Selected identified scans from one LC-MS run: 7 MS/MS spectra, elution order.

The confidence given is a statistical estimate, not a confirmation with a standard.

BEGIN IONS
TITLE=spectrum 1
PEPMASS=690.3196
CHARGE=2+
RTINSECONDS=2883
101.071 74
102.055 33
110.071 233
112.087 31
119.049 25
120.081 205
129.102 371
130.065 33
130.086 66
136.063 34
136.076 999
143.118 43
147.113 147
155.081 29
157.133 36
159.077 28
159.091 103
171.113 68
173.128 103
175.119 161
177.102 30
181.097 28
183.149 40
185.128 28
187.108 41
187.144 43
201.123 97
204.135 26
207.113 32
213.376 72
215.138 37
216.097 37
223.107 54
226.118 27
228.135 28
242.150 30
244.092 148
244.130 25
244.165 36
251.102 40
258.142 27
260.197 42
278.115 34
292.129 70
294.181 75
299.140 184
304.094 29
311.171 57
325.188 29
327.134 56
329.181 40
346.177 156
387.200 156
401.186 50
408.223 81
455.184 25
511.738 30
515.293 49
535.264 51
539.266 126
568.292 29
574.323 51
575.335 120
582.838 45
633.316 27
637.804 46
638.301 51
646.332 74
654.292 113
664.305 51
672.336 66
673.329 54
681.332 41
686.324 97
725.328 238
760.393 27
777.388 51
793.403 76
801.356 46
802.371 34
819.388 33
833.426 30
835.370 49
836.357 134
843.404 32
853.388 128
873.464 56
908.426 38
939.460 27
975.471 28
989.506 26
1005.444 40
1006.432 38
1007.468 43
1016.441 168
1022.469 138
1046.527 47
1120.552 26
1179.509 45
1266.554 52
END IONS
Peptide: LSYYQADMNFK, 99%
Calculated mass: 1378.6227 Da; Explained intensity: 45%; Precursor neutral mass: 1378.625 Da
Ions assigned:
| m/z | ion |
|---|---|
| 147.113 | y_1+ |
| 294.181 | y_2+ |
| 408.223 | y_3+ |
| 539.266 | y_4+ |
| 654.292 | y_5+ |
| 725.328 | y_6+ |
| 853.388 | y_7+ |
| 1016.441 | y_8+ |
| 1179.509 | y_9+ |
| 1266.554 | y_10+ |
| 201.123 | b_2+ |
| 129.102 | y_1-H2O+ |
| 130.086 | y_1-NH3+ |
| 835.370 | y_7-H2O+ |
| 836.357 | y_7-NH3+ |
| 346.177 | b_3-H2O+ |
| 173.128 | a_2+ |
| 101.071 | imm Q |
| 120.081 | imm F |
| 136.076 | imm Y |

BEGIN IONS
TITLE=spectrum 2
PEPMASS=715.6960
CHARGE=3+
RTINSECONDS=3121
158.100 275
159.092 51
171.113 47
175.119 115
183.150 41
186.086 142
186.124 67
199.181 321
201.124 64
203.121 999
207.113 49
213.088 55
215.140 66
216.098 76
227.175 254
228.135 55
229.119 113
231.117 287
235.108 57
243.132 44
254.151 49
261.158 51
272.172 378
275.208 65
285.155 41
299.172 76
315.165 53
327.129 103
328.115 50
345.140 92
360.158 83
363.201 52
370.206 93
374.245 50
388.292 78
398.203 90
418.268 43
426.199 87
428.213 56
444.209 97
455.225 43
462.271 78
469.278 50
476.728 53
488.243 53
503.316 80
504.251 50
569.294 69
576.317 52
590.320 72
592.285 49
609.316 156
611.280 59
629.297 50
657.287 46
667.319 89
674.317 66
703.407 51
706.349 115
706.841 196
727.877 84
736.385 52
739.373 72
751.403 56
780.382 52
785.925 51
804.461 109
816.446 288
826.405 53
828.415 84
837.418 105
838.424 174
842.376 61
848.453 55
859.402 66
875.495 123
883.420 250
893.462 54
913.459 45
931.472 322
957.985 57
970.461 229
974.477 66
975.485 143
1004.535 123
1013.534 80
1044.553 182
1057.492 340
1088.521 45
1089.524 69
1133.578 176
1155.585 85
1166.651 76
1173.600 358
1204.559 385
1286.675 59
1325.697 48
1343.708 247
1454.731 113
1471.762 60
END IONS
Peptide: MVETNVQGIEIDTPDDLKK, 99%
Calculated mass: 2144.0671 Da; Explained intensity: 40%; Precursor neutral mass: 2144.066 Da
Ions assigned:
| m/z | ion |
|---|---|
| 275.208 | y_2+ |
| 388.292 | y_3+ |
| 503.316 | y_4+ |
| 816.446 | y_7+ |
| 931.472 | y_8+ |
| 1044.553 | y_9+ |
| 1173.600 | y_10+ |
| 1286.675 | y_11+ |
| 1343.708 | y_12+ |
| 1471.762 | y_13+ |
| 736.385 | y_13++ |
| 785.925 | y_14++ |
| 893.462 | y_16++ |
| 957.985 | y_17++ |
| 231.117 | b_2+ |
| 360.158 | b_3+ |
| 674.317 | b_6+ |
| 859.402 | b_8+ |
| 913.459 | y_8-H2O+ |
| 1155.585 | y_10-H2O+ |
| 1325.697 | y_12-H2O+ |
| 1454.731 | y_13-NH3+ |
| 727.877 | y_13-NH3++ |
| 657.287 | b_6-NH3+ |
| 842.376 | b_8-NH3+ |
| 203.121 | a_2+ |
| 285.155 | internal-VQG |
| 299.172 | internal-QGI |
| 315.165 | internal-TNV |
| 327.129 | internal-ETN-H2O |
| 328.115 | internal-PDD |
| 345.140 | internal-ETN |
| 428.213 | internal-QGIE |
| 444.209 | internal-VETN |
| 569.294 | internal-PDDLK |
Looks chimeric with: LLFSSGSYNVTSR, 2+, precursor 715.87. Ions: y_1+ 175.119, b_2+ 227.175, y_3+ 363.201, b_3+ 374.245, y_6+ 739.373, y_7+ 826.405, y_8+ 883.420, y_9+ 970.461, y_10+ 1057.492, y_11+ 1204.559

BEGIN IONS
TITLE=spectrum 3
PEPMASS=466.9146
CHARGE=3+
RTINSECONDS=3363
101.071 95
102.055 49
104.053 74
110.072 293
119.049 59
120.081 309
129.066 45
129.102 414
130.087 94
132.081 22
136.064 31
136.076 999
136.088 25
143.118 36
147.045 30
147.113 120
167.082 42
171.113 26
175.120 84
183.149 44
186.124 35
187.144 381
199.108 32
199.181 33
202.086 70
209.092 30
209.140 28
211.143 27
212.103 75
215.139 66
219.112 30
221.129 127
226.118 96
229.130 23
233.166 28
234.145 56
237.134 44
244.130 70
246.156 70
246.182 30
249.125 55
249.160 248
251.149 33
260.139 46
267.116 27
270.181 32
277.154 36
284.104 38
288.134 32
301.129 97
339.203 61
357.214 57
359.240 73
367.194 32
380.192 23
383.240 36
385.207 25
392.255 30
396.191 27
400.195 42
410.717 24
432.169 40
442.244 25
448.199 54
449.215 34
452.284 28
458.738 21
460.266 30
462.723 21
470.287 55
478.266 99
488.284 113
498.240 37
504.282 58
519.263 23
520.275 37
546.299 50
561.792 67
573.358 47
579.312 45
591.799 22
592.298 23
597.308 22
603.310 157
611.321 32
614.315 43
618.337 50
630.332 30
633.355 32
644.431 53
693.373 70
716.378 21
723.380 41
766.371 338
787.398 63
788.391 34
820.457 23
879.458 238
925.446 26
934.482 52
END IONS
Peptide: YLDKLYDELAR, 99%
Calculated mass: 1397.7191 Da; Explained intensity: 36%; Precursor neutral mass: 1397.722 Da
Ions assigned:
| m/z | ion |
|---|---|
| 175.120 | y_1+ |
| 246.156 | y_2+ |
| 359.240 | y_3+ |
| 488.284 | y_4+ |
| 603.310 | y_5+ |
| 766.371 | y_6+ |
| 879.458 | y_7+ |
| 504.282 | y_8++ |
| 561.792 | y_9++ |
| 618.337 | y_10++ |
| 277.154 | b_2+ |
| 520.275 | b_4+ |
| 633.355 | b_5+ |
| 229.130 | y_2-NH3+ |
| 249.160 | a_2+ |
| 357.214 | internal-LDK |
| 102.055 | imm E |
| 136.076 | imm Y |

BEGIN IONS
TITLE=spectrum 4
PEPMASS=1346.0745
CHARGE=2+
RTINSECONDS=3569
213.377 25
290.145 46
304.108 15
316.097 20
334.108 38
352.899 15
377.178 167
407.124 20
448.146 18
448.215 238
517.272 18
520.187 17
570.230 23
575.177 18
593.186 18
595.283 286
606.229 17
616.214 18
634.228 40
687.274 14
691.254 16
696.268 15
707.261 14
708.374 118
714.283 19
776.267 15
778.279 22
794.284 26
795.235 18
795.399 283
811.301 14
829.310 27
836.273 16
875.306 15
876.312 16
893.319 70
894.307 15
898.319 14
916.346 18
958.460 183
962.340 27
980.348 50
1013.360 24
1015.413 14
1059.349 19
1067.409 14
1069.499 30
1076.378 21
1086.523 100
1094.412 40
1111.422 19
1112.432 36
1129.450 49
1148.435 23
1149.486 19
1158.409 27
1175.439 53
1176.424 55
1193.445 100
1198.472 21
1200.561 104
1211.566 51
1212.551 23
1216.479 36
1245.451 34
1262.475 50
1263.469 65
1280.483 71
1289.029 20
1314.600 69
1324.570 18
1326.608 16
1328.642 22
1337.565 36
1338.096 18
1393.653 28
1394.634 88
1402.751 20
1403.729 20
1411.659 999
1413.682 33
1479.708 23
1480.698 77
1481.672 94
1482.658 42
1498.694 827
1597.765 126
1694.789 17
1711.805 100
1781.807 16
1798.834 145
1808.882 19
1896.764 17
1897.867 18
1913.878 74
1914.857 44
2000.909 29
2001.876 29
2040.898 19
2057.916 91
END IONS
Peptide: GGWGEM(ox)GSDSNVSPNNQYSLFASDR, 99%
Calculated mass: 2690.1303 Da; Explained intensity: 84%; Precursor neutral mass: 2690.134 Da
Ions assigned:
| m/z | ion |
|---|---|
| 290.145 | y_2+ |
| 377.178 | y_3+ |
| 448.215 | y_4+ |
| 595.283 | y_5+ |
| 708.374 | y_6+ |
| 795.399 | y_7+ |
| 958.460 | y_8+ |
| 1086.523 | y_9+ |
| 1200.561 | y_10+ |
| 1314.600 | y_11+ |
| 1411.659 | y_12+ |
| 1498.694 | y_13+ |
| 1597.765 | y_14+ |
| 1711.805 | y_15+ |
| 1798.834 | y_16+ |
| 1913.878 | y_17+ |
| 2000.909 | y_18+ |
| 2057.916 | y_19+ |
| 634.228 | b_6+ |
| 691.254 | b_7+ |
| 778.279 | b_8+ |
| 893.319 | b_9+ |
| 980.348 | b_10+ |
| 1193.445 | b_12+ |
| 1280.483 | b_13+ |
| 1896.764 | b_18+ |
| 1069.499 | y_9-NH3+ |
| 1393.653 | y_12-H2O+ |
| 1394.634 | y_12-NH3+ |
| 1480.698 | y_13-H2O+ |
| 1481.672 | y_13-NH3+ |
| 1694.789 | y_15-NH3+ |
| 1781.807 | y_16-NH3+ |
| 2040.898 | y_19-NH3+ |
| 570.230 | b_6-CH4SO+ |
| 616.214 | b_6-H2O+ |
| 714.283 | b_8-CH4SO+ |
| 829.310 | b_9-CH4SO+ |
| 875.306 | b_9-H2O+ |
| 916.346 | b_10-CH4SO+ |
| 962.340 | b_10-H2O+ |
| 1076.378 | b_11-H2O+ |
| 1129.450 | b_12-CH4SO+ |
| 1175.439 | b_12-H2O+ |
| 1176.424 | b_12-NH3+ |
| 1216.479 | b_13-CH4SO+ |
| 1262.475 | b_13-H2O+ |
| 1263.469 | b_13-NH3+ |
| 1337.565 | prec-NH3++ |
| 316.097 | internal-GEM(ox)-H2O |
| 334.108 | internal-GEM(ox) |
| 407.124 | internal-M(ox)GSD |
| 520.187 | internal-WGEM(ox) |
| 876.312 | b_9-H2O+ M+1 |

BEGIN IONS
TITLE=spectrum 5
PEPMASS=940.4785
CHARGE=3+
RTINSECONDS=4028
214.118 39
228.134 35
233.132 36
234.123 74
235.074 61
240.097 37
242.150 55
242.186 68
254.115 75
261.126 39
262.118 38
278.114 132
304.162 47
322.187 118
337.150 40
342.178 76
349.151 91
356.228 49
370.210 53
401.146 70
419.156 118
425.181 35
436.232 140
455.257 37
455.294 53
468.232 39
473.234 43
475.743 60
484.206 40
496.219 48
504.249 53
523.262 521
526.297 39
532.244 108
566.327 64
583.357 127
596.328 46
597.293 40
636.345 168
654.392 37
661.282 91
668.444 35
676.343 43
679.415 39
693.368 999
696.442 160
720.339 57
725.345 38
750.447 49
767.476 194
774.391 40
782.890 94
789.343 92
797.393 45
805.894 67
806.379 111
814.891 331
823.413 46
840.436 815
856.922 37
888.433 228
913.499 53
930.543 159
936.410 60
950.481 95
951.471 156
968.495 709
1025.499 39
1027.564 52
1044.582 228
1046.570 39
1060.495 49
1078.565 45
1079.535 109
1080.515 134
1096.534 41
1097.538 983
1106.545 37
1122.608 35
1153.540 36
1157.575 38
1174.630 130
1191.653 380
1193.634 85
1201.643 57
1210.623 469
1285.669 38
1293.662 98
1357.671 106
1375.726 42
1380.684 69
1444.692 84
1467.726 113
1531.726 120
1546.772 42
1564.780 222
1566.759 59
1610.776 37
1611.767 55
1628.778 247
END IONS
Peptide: LKNVQLAYNFPSSM(ox)IEQFGLSNFR, 99%
Calculated mass: 2818.4112 Da; Explained intensity: 86%; Precursor neutral mass: 2818.414 Da
Ions assigned:
| m/z | ion |
|---|---|
| 322.187 | y_2+ |
| 436.232 | y_3+ |
| 523.262 | y_4+ |
| 636.345 | y_5+ |
| 693.368 | y_6+ |
| 840.436 | y_7+ |
| 968.495 | y_8+ |
| 1097.538 | y_9+ |
| 1210.623 | y_10+ |
| 1357.671 | y_11+ |
| 1444.692 | y_12+ |
| 1531.726 | y_13+ |
| 1628.778 | y_14+ |
| 814.891 | y_14++ |
| 888.433 | y_15++ |
| 242.186 | b_2+ |
| 356.228 | b_3+ |
| 455.294 | b_4+ |
| 583.357 | b_5+ |
| 696.442 | b_6+ |
| 767.476 | b_7+ |
| 930.543 | b_8+ |
| 1044.582 | b_9+ |
| 1191.653 | b_10+ |
| 596.328 | b_10++ |
| 1375.726 | b_12+ |
| 676.343 | y_6-NH3+ |
| 823.413 | y_7-NH3+ |
| 950.481 | y_8-H2O+ |
| 951.471 | y_8-NH3+ |
| 475.743 | y_8-H2O++ |
| 1079.535 | y_9-H2O+ |
| 1080.515 | y_9-NH3+ |
| 597.293 | y_10-NH3++ |
| 1293.662 | y_11-CH4SO+ |
| 1380.684 | y_12-CH4SO+ |
| 1467.726 | y_13-CH4SO+ |
| 1564.780 | y_14-CH4SO+ |
| 1610.776 | y_14-H2O+ |
| 1611.767 | y_14-NH3+ |
| 782.890 | y_14-CH4SO++ |
| 805.894 | y_14-H2O++ |
| 806.379 | y_14-NH3++ |
| 566.327 | b_5-NH3+ |
| 679.415 | b_6-NH3+ |
| 750.447 | b_7-NH3+ |
| 1027.564 | b_9-NH3+ |
| 1174.630 | b_10-NH3+ |
| 668.444 | a_6+ |
| 214.118 | internal-NV |
| 228.134 | internal-VQ |
| 233.132 | internal-M(ox)I-CO |
| 234.123 | internal-NF-CO |
| 235.074 | internal-SM(ox) |
| 242.150 | internal-QL |
| 261.126 | internal-M(ox)I |
| 262.118 | internal-NF |
| 278.114 | internal-YN |
| 342.178 | internal-NVQ |
| 349.151 | internal-AYN |
| 419.156 | internal-PSSM(ox) |
| 425.181 | internal-YNF |
| 496.219 | internal-AYNF |
| 532.244 | internal-PSSM(ox)I |
| 661.282 | internal-PSSM(ox)IE |

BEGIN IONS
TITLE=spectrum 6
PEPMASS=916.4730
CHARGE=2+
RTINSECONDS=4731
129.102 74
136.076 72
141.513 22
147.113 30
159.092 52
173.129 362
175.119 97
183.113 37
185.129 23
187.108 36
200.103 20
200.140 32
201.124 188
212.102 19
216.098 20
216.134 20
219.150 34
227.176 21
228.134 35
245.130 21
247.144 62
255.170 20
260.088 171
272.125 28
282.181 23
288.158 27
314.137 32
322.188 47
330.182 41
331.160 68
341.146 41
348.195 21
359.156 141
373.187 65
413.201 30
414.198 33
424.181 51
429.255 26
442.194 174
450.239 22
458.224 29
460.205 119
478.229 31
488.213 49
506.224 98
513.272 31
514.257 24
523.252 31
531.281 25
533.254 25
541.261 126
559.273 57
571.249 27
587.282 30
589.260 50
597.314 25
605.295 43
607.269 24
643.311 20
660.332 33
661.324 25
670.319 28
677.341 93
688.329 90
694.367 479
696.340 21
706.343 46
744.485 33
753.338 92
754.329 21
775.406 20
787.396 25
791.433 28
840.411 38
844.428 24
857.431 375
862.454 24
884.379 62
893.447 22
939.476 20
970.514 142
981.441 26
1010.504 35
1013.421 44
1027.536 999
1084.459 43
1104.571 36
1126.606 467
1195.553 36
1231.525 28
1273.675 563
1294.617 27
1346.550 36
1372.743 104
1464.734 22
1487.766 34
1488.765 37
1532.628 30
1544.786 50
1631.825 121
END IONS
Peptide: TVSGDVFVGLYPFQFR, 99%
Calculated mass: 1830.9305 Da; Explained intensity: 73%; Precursor neutral mass: 1830.931 Da
Ions assigned:
| m/z | ion |
|---|---|
| 175.119 | y_1+ |
| 322.188 | y_2+ |
| 597.314 | y_4+ |
| 694.367 | y_5+ |
| 857.431 | y_6+ |
| 970.514 | y_7+ |
| 1027.536 | y_8+ |
| 1126.606 | y_9+ |
| 1273.675 | y_10+ |
| 1372.743 | y_11+ |
| 1487.766 | y_12+ |
| 1544.786 | y_13+ |
| 1631.825 | y_14+ |
| 201.124 | b_2+ |
| 288.158 | b_3+ |
| 460.205 | b_5+ |
| 559.273 | b_6+ |
| 706.343 | b_7+ |
| 677.341 | y_5-NH3+ |
| 840.411 | y_6-NH3+ |
| 1010.504 | y_8-NH3+ |
| 183.113 | b_2-H2O+ |
| 442.194 | b_5-H2O+ |
| 541.261 | b_6-H2O+ |
| 688.329 | b_7-H2O+ |
| 787.396 | b_8-H2O+ |
| 844.428 | b_9-H2O+ |
| 173.129 | a_2+ |
| 531.281 | a_6+ |
| 187.108 | internal-VS |
| 219.150 | internal-VF-CO |
| 245.130 | internal-PF |
| 247.144 | internal-VF |
| 260.088 | internal-SGD |
| 272.125 | internal-GDV |
| 359.156 | internal-VSGD |
| 373.187 | internal-PFQ |
| 136.076 | imm Y |
| 1488.765 | y_12+ M+1 |

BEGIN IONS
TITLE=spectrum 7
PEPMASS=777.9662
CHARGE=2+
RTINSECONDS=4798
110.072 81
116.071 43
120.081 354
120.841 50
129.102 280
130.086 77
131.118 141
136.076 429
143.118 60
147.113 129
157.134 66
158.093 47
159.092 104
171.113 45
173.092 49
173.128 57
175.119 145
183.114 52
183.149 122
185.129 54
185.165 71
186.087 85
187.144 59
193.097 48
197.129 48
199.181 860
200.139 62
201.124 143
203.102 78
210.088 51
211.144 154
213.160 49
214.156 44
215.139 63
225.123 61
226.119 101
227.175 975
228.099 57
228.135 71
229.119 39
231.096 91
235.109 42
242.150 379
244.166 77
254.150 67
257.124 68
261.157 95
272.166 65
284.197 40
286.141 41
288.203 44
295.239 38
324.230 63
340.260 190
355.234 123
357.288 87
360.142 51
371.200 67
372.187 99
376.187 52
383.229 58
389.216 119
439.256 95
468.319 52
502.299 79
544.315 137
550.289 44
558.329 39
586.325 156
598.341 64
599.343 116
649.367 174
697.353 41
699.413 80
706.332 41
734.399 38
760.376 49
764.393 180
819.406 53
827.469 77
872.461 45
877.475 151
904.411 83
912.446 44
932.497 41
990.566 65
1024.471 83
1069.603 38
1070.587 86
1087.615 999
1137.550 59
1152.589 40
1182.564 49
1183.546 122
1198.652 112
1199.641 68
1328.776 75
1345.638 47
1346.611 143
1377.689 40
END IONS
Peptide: IILQPLIDFIQNK, 99%
Calculated mass: 1553.9181 Da; Explained intensity: 61%; Precursor neutral mass: 1553.918 Da
Ions assigned:
| m/z | ion |
|---|---|
| 147.113 | y_1+ |
| 261.157 | y_2+ |
| 389.216 | y_3+ |
| 502.299 | y_4+ |
| 649.367 | y_5+ |
| 764.393 | y_6+ |
| 877.475 | y_7+ |
| 990.566 | y_8+ |
| 1087.615 | y_9+ |
| 544.315 | y_9++ |
| 227.175 | b_2+ |
| 340.260 | b_3+ |
| 468.319 | b_4+ |
| 129.102 | y_1-H2O+ |
| 130.086 | y_1-NH3+ |
| 372.187 | y_3-NH3+ |
| 1069.603 | y_9-H2O+ |
| 1070.587 | y_9-NH3+ |
| 1198.652 | y_10-NH3+ |
| 599.343 | y_10-H2O++ |
| 199.181 | a_2+ |
| 183.149 | internal-PL-CO |
| 201.124 | internal-ID-CO |
| 211.144 | internal-PL |
| 214.156 | internal-LQ-CO |
| 226.119 | internal-QP |
| 229.119 | internal-ID |
| 242.150 | internal-LQ |
| 324.230 | internal-PLI |
| 355.234 | internal-ILQ |
| 376.187 | internal-IDF |
| 439.256 | internal-PLID |
| 586.325 | internal-PLIDF |
| 699.413 | internal-PLIDFI |
| 120.081 | imm F |

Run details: Sample: Maribacter sp. MAR_2009_72. Conditions of this sample: strain: MAR_2009_72 (DSM 29384); material: cells; medium: HaHa_100V with 0.3 g/L casamino acids; treatment: galactose; dose: 2 g/L; time: harvest at OD600 0.25. Proteins were subjected to digestion with trypsin. Tandem mass spectra were obtained on Q Exactive HF by means of HCD fragmentation.